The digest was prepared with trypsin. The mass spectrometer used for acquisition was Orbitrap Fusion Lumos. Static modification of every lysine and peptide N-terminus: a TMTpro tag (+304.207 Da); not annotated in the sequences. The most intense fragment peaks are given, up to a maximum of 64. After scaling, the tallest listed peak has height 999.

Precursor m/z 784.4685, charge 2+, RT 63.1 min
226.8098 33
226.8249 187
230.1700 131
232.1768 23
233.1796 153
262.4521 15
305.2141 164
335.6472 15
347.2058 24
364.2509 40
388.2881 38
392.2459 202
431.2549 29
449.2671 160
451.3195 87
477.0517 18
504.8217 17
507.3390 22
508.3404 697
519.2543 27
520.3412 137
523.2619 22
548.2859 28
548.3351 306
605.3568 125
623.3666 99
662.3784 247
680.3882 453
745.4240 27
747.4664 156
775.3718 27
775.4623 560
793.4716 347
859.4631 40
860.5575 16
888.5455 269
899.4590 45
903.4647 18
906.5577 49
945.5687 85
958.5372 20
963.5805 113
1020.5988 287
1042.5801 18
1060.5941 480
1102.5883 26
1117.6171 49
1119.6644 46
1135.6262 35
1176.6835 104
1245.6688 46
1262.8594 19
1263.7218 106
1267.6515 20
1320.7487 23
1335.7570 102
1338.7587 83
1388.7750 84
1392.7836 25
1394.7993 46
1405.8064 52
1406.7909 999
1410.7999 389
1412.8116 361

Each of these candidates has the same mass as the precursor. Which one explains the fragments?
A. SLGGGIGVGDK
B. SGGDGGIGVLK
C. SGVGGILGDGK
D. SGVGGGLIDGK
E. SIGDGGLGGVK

C; SGVGGILGDGK. Matches (b and y ions) = 6 for A, 6 for B, 20 for C, 16 for D and 4 for E.

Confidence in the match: secure, 99%
What each peak is:
451.32,y1
508.34,y2
623.37,y3
680.39,y4
793.47,y5
906.56,y6
963.58,y7
1020.60,y8
1119.66,y9
1176.68,y10
392.25,b1
449.27,b2
548.34,b3
605.36,b4
662.38,b5
775.46,b6
888.55,b7
945.57,b8
1060.59,b9
1117.62,b10
431.25,b2-H2O
1042.58,b9-H2O
364.25,a1
520.34,a3
747.47,a6
305.21,whole tag